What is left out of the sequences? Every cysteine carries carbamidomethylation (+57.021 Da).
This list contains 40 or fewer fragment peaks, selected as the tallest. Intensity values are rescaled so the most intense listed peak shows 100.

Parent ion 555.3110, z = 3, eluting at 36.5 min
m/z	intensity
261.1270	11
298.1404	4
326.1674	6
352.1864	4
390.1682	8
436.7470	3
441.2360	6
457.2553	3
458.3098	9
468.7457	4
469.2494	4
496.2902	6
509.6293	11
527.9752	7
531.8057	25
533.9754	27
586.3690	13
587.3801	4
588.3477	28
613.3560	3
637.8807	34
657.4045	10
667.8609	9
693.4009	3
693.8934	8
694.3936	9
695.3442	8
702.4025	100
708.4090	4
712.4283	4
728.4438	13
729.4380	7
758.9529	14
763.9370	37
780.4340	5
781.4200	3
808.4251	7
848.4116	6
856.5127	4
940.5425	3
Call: no confident match

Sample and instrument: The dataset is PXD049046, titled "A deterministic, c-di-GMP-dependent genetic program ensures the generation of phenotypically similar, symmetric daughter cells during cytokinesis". The sample originates from Myxococcus xanthus. The sample: material: cells; treatment: biotin 100 µM and cephalexin 35 µg/ml; time: 4 h; medium: 1% CTT liquid medium; extract: streptavidin enrichment of biotinylated proteins, on-bead tryptic digest. The sample was digested using trypsin. The mass spectrometer used was Orbitrap Exploris 480, with HCD as the fragmentation method.